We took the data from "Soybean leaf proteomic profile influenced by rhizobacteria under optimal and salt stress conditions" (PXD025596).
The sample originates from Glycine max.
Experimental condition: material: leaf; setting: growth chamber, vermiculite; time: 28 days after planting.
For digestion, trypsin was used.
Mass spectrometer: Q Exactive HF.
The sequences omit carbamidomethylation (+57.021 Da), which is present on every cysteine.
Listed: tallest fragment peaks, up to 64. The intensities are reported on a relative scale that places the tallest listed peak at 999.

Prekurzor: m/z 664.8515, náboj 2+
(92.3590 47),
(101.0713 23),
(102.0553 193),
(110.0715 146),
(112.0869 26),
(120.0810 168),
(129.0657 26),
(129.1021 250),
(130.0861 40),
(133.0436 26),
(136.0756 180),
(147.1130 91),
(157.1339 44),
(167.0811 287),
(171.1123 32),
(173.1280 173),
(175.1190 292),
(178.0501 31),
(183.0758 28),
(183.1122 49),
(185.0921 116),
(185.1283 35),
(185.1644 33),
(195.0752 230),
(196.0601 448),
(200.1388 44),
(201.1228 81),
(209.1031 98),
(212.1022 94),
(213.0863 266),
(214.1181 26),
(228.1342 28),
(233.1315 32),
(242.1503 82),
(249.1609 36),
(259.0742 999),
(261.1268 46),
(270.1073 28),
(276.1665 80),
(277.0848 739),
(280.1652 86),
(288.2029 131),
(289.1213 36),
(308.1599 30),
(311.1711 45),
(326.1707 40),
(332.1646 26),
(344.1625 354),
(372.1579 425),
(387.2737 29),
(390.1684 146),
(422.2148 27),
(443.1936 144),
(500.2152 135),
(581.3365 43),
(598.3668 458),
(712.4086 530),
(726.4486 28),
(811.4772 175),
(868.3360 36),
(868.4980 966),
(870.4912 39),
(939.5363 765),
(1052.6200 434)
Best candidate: EM[Oxidation]IAGVNPNVIR
Reliability: secure
PTMs: oxidation on M2
Theoretical neutral mass: 1327.6918 Da
Mass error: -2.5 ppm
Explained intensity: 69%
Cleavages seen: 9 of 11
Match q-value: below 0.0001
Interpreted peaks: {"259.0742": "b2-H2O", "868.4980": "y8", "939.5363": "y9", "277.0848": "b2", "712.4086": "y6", "598.3668": "y5", "1052.6200": "y10", "372.1579": "b3-H2O", "175.1190": "y1", "213.0863": "b2-CH4SO", "102.0553": "a1", "811.4772": "y7", "390.1684": "b3", "443.1936": "b4-H2O", "500.2152": "b5-H2O", "288.2029": "y2", "212.1022": "int NP", "242.1503": "int IAG", "261.1268": "int M[Oxidation]I", "311.1711": "int VNP", "157.1339": "int IA-CO", "581.3365": "y5-NH3", "326.1707": "b3-CH4SO", "185.1283": "int IA", "233.1315": "int M[Oxidation]I-CO", "387.2737": "y3", "228.1342": "int AGV", "332.1646": "int M[Oxidation]IA", "129.0657": "int AG", "112.0869": "imm. R-NH3", "214.1181": "int VN", "101.0713": "int AG-CO"}